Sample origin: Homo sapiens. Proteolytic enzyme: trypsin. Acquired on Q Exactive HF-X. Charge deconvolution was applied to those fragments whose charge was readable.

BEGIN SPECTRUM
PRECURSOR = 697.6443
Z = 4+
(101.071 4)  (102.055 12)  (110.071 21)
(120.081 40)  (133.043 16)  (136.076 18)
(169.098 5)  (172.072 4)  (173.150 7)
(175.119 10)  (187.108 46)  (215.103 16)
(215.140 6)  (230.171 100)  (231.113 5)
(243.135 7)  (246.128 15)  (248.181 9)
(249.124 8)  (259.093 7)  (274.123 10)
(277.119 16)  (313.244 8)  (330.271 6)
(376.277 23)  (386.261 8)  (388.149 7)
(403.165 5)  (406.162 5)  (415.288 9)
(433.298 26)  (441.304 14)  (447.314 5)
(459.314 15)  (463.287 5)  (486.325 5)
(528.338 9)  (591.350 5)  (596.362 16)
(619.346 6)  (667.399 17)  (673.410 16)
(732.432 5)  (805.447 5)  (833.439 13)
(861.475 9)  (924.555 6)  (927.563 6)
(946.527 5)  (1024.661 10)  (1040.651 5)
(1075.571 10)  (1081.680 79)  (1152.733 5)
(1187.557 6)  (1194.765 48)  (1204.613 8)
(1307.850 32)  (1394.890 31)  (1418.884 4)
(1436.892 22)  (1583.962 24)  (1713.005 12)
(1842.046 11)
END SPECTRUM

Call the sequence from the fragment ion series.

Charge 4+ and m/z 697.6443 put the neutral mass of the precursor at 2786.548 Da.

Reading the y ions from the C-terminus, with water plus a proton (19.018) as the start:
y1 376.277: +357.259 = K(+229.16)
y2 433.298: +57.021 = G
y3 596.362: +163.064 = Y
y4 667.399: +71.037 = A
y5 1024.661: +357.262 = K(+229.16)
y6 1081.680: +57.019 = G
y7 1194.765: +113.085 = L/I
y8 1307.850: +113.085 = L/I
y9 1436.892: +129.042 = E
y10 1583.962: +147.070 = F
y11 1713.005: +129.043 = E
y12 1842.046: +129.041 = E
Last y ion to whole peptide (MH+): 945.51 = a gap (residues unknown)

b fragments, read from the N-terminus, starting with one proton (1.007):
b2 215.103: +214.096 = a gap that may be D + V (this step gives no order)
b4 673.410: +458.307 = a gap that may be K(+229.16) + T (this step gives no order)
b5 833.439: +160.029 = C(+57.02)
b6 946.527: +113.088 = L/I
b7 1075.571: +129.044 = E
b8 1204.613: +129.042 = E

These singly charged ions give only part of the sequence: <gap 214.096><gap 458.307>C(+57.02)LEEFELLGK(+229.16)AYGK(+229.16). Any L could be I.

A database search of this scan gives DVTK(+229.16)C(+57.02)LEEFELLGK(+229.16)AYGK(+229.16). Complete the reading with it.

- DV: calculated 214.095, observed 214.096
- TK(+229.16): calculated 458.306, observed 458.307
Total: 2786.550 Da calculated, 2786.548 Da from the precursor.

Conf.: near certain, 99%
Peaks accounted for: intact tag = 230.17, y6 = 1081.68, y7 = 1194.77, a2 = 187.11, imm(F) = 120.08, y8 = 1307.85, y2 = 433.30, y10 = 1583.96, y1 = 376.28, y9 = 1436.89, imm(Y) = 136.08, y4 = 667.40, imm(C(cam)) = 133.04, b4 = 673.41, y3 = 596.36, int EF = 277.12, b2 = 215.10, int TK(+229.16) = 459.31, int C(+57.02)L-CO = 246.13, int TK(+229.16)-H2O = 441.30, b5 = 833.44, y11 = 1713.01, imm(E) = 102.06, y12 = 1842.05, y5 = 1024.66, int C(+57.02)L = 274.12, b7 = 1075.57, y2-H2O = 415.29, b8 = 1204.61, int EF-CO = 249.12, int EE = 259.09, int EEF-H2O = 388.15, int LE = 243.14, int TK(+229.16)C(+57.02) = 619.35, int LE-CO = 215.14, int C(+57.02)LE = 403.17, b6 = 946.53, int GK(+229.16)A = 486.33, a5 = 805.45, int TK(+229.16)C(+57.02)L = 732.43, int EEF = 406.16, y9-H2O = 1418.88